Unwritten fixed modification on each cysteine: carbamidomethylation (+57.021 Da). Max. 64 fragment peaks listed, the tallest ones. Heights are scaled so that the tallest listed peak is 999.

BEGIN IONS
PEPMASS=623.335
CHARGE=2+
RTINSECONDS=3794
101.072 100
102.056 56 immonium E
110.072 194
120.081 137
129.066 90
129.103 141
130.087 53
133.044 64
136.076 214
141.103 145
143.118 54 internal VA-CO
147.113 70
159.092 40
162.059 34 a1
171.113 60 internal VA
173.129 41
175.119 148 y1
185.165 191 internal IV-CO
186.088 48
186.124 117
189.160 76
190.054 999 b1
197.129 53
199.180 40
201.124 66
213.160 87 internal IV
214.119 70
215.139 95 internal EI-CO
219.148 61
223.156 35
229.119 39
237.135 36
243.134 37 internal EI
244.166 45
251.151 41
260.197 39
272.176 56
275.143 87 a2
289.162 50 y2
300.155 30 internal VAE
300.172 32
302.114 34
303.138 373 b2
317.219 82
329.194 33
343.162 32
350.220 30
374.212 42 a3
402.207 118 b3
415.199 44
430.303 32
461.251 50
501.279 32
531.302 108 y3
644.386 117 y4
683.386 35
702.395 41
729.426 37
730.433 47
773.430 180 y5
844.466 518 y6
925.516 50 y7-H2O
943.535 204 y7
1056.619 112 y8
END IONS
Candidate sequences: {"(+42.01)-M(+15.99)IVAEIK(+114.04)NR": "99%"}
Molecular formula: C52H92N16O17S | Theoretical neutral mass: 1244.6547 Da | Explained intensity: 58% | Protein: N-alpha-acetyltransferase 60 (NAA60, Q9H7X0) | Taxon: Homo sapiens | Precursor neutral mass: 1244.655 Da | Order not fixed by the main ion series: none

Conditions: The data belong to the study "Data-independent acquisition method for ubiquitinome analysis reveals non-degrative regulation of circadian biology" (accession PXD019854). This one is from Homo sapiens. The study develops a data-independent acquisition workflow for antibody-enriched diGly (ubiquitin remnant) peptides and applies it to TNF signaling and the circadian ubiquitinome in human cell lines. Experimental condition: strain: U2OS; material: cells; treatment: MG132 (proteasome inhibitor); dose: 10 µM; time: 4 h; medium: DMEM with 10% fetal bovine serum; extract: diGly (K-ε-GG) antibody enrichment; fraction: pool P1. The peptides come from proteins digested with trypsin. MS/MS on Q Exactive, fragmentation by HCD.